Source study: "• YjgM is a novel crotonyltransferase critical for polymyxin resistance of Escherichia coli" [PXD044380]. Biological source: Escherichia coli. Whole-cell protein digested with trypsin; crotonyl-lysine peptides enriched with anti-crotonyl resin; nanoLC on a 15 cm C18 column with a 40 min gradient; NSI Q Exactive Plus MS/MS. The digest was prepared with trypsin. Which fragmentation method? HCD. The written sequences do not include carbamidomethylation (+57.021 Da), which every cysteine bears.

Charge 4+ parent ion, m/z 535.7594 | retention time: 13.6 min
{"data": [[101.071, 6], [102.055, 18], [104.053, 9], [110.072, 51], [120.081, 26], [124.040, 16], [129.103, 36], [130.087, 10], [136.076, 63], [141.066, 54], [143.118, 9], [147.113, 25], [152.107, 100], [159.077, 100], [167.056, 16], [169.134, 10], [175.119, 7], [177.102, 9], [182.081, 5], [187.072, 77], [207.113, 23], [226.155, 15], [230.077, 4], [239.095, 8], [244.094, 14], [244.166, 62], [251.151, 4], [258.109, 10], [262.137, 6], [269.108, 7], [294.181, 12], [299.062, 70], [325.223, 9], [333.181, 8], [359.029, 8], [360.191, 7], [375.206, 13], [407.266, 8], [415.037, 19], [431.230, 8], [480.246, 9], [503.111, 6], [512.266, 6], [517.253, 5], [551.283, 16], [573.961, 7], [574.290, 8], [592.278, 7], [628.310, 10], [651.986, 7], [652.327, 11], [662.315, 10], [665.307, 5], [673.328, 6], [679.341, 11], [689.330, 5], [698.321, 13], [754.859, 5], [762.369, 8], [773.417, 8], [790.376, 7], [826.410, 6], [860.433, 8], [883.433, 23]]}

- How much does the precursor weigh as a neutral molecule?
  Neutral mass = 4 × (m/z − 1.00728) = 2139.008 Da.

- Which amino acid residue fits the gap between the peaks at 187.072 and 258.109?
  The gap equals 71.037 and corresponds to alanine (A), which has a residue mass of 71.037.

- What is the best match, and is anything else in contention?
  GEAYK(cr)KPDHYEEIHMPK 85%; GEAYKK(cr)PDHYEEIHMPK 15%

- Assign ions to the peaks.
  - 102.06: immonium E
- 104.05: immonium M
- 110.07: immonium H
- 129.10: y1-H2O
- 130.09: y1-NH3
- 136.08: immonium Y
- 147.11: y1
- 159.08: a2
- 187.07: b2
- 226.16: y2-H2O
- 244.17: y2
- 251.15: int IH
- 258.11: b3
- 269.11: int HM
- 325.22: int K(cr)K
- 360.19: int YK(cr)
- 375.21: y3
- 431.23: int AYK(cr)
- 512.27: y4
- 573.96: y13+++
- 592.28: y9++
- 628.31: y14+++
- 651.99: y15+++
- 665.31: b16+++
- 698.32: y11++
- 762.37: y12++
- 860.43: y13++
- 883.43: y7